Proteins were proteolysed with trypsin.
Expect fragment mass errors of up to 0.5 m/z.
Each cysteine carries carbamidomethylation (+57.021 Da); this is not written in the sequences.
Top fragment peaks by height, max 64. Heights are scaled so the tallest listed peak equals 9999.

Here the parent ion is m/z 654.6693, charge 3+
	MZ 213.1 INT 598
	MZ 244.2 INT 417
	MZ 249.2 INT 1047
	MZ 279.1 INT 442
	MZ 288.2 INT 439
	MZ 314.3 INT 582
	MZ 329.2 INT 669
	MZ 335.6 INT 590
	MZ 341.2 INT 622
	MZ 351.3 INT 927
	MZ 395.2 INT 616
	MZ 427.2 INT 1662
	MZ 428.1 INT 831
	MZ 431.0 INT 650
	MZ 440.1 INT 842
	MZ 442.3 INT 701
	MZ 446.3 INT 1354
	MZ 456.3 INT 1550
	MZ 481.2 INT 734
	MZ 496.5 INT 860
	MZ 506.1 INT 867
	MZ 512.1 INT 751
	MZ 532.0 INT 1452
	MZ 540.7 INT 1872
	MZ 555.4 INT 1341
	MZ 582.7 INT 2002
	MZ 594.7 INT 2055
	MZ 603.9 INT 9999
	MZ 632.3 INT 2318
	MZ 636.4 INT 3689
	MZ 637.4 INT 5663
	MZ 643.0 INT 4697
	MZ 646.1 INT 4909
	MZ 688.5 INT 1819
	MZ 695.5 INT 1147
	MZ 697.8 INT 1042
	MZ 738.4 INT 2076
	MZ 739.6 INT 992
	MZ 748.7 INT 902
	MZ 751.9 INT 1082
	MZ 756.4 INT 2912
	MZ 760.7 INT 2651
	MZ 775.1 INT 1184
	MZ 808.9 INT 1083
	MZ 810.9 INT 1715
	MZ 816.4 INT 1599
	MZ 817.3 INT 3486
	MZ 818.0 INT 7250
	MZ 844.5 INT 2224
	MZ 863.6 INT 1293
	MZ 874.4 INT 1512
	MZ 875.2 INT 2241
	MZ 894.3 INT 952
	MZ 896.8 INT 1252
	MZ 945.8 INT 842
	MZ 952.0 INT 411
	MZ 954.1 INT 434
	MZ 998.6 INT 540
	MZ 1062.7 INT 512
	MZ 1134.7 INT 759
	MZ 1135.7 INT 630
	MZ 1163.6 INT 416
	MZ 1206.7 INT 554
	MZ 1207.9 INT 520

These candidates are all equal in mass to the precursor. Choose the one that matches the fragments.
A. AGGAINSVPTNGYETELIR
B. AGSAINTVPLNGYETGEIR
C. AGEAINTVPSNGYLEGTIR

C
b and y ions matched: 4 for A, 4 for B and 13 for C.

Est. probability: 0.99
Fragment matches:
* 603.9 = y11²⁺
* 817.3 = y15²⁺
* 756.4 = b8
* 760.7 = y14²⁺
* 738.4 = b8-H2O
* 688.5 = y6
* 427.2 = b9²⁺
* 446.3 = y4
* 555.4 = y10²⁺
* 739.6 = b8-H2O isotope
* 512.1 = y9²⁺
* 442.3 = b5
* 329.2 = b4
* 1206.7 = y11